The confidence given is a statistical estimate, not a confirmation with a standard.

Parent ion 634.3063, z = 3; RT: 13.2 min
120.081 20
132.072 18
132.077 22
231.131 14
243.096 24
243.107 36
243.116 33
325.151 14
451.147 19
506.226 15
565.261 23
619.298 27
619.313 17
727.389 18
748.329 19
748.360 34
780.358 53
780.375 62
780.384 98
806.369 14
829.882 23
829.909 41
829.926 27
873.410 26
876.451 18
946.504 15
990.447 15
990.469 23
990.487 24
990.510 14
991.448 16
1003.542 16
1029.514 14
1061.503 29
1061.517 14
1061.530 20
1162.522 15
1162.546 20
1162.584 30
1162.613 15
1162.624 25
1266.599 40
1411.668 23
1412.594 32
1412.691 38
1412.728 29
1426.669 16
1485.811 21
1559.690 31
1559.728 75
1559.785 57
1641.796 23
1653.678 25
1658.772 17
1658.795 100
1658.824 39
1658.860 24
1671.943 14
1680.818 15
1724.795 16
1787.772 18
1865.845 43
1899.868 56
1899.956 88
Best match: NQVFSYTANKEIRTDD (confident)
Modified residues: none; Chemical formula: C81H125N23O30; Mass error: +0.4 ppm; Matched intensity: 31%; Backbone bonds with an ion: 10 of 15; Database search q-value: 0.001; Measured neutral mass: 1899.897 Da; Residues whose order the peaks leave open: N1-Q2, S5-Y6, R13-D16
Ion assignments:
120.081 20 F immonium
132.072 18 n/a
132.077 22 n/a
231.131 14 n/a
243.096 24 n/a
243.107 36 b2+
243.116 33 n/a
325.151 14 b3-NH3+
451.147 19 n/a
506.226 15 y4+
565.261 23 n/a
619.298 27 y5+
619.313 17 n/a
727.389 18 n/a
748.329 19 n/a
748.360 34 y6+
780.358 53 n/a
780.375 62 y13++
780.384 98 n/a
806.369 14 n/a
829.882 23 n/a
829.909 41 y14++
829.926 27 n/a
873.410 26 n/a
876.451 18 y7+
946.504 15 n/a
990.447 15 n/a
990.469 23 n/a
990.487 24 y8+
990.510 14 n/a
991.448 16 n/a
1003.542 16 n/a
1029.514 14 n/a
1061.503 29 n/a
1061.517 14 y9+
1061.530 20 n/a
1162.522 15 n/a
1162.546 20 n/a
1162.584 30 y10+
1162.613 15 n/a
1162.624 25 n/a
1266.599 40 n/a
1411.668 23 n/a
1412.594 32 n/a
1412.691 38 y12+
1412.728 29 n/a
1426.669 16 n/a
1485.811 21 n/a
1559.690 31 n/a
1559.728 75 y13+
1559.785 57 n/a
1641.796 23 y14-NH3+
1653.678 25 n/a
1658.772 17 n/a
1658.795 100 y14+
1658.824 39 n/a
1658.860 24 n/a
1671.943 14 n/a
1680.818 15 n/a
1724.795 16 n/a
1787.772 18 n/a
1865.845 43 n/a
1899.868 56 n/a
1899.956 88 n/a

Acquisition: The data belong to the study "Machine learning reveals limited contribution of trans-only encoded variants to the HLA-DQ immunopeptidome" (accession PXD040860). Origin (species): Homo sapiens. The spectra come from peptides that were not subjected to protease digestion. Tandem mass spectra were obtained on TripleTOF 5600.